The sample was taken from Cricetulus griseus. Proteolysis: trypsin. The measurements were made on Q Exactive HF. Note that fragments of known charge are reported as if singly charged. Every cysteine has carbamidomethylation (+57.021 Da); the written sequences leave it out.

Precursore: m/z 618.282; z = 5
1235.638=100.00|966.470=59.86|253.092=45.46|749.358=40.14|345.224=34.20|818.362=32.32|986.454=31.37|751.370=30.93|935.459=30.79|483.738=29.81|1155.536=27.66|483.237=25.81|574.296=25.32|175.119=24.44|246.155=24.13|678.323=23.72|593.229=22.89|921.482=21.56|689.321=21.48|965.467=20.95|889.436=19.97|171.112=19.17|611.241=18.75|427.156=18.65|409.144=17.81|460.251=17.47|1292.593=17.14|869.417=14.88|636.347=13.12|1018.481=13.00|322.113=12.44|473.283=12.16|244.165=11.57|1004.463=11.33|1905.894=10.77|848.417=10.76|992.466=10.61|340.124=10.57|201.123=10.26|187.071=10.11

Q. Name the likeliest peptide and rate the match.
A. DHSSPSYSPSHNGLLTDHHESLDNDVAR, very high

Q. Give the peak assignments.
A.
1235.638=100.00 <unassigned>|966.470=59.86 <unassigned>|253.092=45.46 <b2+>|749.358=40.14 <unassigned>|345.224=34.20 <y3+>|818.362=32.32 <unassigned>|986.454=31.37 <unassigned>|751.370=30.93 <unassigned>|935.459=30.79 <unassigned>|483.738=29.81 <unassigned>|1155.536=27.66 <y10+>|483.237=25.81 <unassigned>|574.296=25.32 <y5+>|175.119=24.44 <y1+>|246.155=24.13 <y2+>|678.323=23.72 <unassigned>|593.229=22.89 <b6-H2O+>|921.482=21.56 <unassigned>|689.321=21.48 <y6+>|965.467=20.95 <unassigned>|889.436=19.97 <y8+>|171.112=19.17 <int. GL>|611.241=18.75 <b6+>|427.156=18.65 <b4+>|409.144=17.81 <b4-H2O+>|460.251=17.47 <y4+>|1292.593=17.14 <y11+>|869.417=14.88 <unassigned>|636.347=13.12 <unassigned>|1018.481=13.00 <y9+>|322.113=12.44 <b3-H2O+>|473.283=12.16 <unassigned>|244.165=11.57 <unassigned>|1004.463=11.33 <unassigned>|1905.894=10.77 <y17+>|848.417=10.76 <unassigned>|992.466=10.61 <unassigned>|340.124=10.57 <b3+>|201.123=10.26 <int. SL>|187.071=10.11 <unassigned>